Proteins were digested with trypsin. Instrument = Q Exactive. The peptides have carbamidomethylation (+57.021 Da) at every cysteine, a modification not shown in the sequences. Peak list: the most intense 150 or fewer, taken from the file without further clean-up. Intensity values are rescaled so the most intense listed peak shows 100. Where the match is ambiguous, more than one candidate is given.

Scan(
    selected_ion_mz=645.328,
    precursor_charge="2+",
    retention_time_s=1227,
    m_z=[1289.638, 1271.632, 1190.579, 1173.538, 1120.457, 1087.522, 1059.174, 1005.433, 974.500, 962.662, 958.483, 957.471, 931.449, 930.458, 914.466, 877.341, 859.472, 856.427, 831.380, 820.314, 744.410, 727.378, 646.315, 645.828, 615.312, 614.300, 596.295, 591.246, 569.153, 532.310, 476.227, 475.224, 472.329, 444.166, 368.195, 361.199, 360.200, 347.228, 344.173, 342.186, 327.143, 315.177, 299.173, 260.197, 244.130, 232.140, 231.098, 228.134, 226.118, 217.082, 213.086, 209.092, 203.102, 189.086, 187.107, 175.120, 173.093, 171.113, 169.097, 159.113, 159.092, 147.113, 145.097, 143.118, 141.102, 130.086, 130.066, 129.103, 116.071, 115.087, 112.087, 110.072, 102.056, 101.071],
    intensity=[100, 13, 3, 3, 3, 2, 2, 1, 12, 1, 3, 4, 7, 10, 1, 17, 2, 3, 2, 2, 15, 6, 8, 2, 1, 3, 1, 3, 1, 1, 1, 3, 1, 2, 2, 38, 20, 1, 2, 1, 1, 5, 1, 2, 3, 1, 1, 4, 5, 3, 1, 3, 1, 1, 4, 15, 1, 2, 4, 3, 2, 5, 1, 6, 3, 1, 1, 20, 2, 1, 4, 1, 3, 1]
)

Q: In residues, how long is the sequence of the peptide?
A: The peptide is 11 residues long.

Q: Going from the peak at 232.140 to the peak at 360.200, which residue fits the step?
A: Peak-to-peak difference 128.060; matches glutamine (Q), residue mass 128.059.

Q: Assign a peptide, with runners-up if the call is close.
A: VSETEIRDQGR
Estimated confidence: very strong
Other candidates: none found

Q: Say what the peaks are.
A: 175.120 y1, 232.140 y2, 360.200 y3, 475.224 y4, 744.410 y6, 974.500 y8, 1190.579 y10, 187.107 b2, 930.458 b8, 342.186 y3-H2O, 614.300 y5-NH3, 727.378 y6-NH3, 856.427 y7-NH3, 957.471 y8-NH3, 1173.538 y10-NH3, 169.097 b2-H2O, 159.113 a2, 1289.638 precursor, 101.071 imm Q, 102.056 imm E, 112.087 imm R-NH3
Another precursor seems to contribute: VADKGNDDDWR (2+, m/z 645.79): 171.113 b2, 361.199 y2, 476.227 y3, 877.341 y7, 1005.433 y8, 1120.457 y9